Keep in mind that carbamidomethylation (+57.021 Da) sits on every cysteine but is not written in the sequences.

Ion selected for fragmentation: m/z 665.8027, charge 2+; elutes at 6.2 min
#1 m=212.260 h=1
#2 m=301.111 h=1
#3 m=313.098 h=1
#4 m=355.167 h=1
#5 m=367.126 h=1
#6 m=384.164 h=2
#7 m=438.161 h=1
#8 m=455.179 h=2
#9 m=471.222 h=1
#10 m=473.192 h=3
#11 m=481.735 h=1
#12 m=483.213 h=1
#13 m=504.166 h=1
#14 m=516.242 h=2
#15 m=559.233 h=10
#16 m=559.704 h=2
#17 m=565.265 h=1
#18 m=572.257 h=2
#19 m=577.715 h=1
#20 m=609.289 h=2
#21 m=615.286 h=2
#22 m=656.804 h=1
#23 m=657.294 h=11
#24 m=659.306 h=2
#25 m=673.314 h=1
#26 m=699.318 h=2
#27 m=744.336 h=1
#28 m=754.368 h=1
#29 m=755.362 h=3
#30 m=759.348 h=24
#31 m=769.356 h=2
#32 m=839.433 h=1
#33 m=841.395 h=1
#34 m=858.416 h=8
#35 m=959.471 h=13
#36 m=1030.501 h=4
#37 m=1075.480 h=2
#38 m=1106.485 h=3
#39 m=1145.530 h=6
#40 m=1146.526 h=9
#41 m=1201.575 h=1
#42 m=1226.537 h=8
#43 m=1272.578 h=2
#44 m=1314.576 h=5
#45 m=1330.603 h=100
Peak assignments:
y4 559.233
y6 +TV 759.348
y7 +V 858.416
y8 +T 959.471
y9 +A 1030.501
y10 +D 1145.530
b3 +NAD 301.111
b5 +AT 473.192
b6 +V 572.257
b7 +T 673.314
y7-NH3 841.395
y8-H2O 2+ 471.222
b5-H2O 455.179
b8-H2O 754.368
b8-NH3 755.362
p-H2O 2+ 656.804
p-NH3 2+ 657.294
p 1330.603
Candidates:
  NADATVTVCHSR, 99%
Modified residues: only the fixed ones; Chemical formula: C52H87N19O20S; Calculated mass: 1329.6095 Da; Explained intensity: 76%; Bond coverage: 7 of 11; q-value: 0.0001; Species: Periconia digitata

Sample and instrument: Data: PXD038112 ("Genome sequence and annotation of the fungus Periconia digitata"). The sample comes from Periconia digitata. The sample: strain: Y3 (CNCM I-4278); material: mycelium. Proteolysis: trypsin. Source instrument: timsTOF Pro.